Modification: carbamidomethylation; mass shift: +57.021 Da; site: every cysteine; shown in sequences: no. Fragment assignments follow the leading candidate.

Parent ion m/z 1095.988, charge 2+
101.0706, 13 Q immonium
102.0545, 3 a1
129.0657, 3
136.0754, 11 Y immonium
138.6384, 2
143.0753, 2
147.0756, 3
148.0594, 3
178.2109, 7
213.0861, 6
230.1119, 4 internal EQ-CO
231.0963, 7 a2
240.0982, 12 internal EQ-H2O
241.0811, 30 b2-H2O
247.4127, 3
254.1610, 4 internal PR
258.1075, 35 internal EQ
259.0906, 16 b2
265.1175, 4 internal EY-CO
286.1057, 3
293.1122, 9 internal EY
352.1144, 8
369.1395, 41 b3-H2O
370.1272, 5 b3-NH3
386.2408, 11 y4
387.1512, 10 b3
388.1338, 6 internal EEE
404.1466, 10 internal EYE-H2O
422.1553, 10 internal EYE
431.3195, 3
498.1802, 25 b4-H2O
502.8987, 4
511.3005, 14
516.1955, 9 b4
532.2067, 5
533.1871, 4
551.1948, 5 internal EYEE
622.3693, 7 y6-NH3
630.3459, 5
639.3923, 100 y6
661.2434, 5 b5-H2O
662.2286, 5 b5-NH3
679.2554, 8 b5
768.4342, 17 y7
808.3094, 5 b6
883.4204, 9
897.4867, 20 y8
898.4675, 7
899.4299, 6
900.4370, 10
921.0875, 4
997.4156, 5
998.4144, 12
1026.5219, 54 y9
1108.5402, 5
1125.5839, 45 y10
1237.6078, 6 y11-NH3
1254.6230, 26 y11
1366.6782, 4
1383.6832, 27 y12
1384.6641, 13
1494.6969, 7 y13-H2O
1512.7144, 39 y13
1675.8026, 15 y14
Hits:
1) EEQEYEEEVEEEPRPAAK | confident, 99%
Modified residues: none
Explained intensity: 81%
Bond coverage: 12 of 17
Neutral mass: 2189.961 Da

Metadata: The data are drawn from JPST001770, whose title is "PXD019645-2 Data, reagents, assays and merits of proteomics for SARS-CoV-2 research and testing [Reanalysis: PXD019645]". Proteolysis was carried out with trypsin. The mass spectrometer was Orbitrap Fusion Lumos.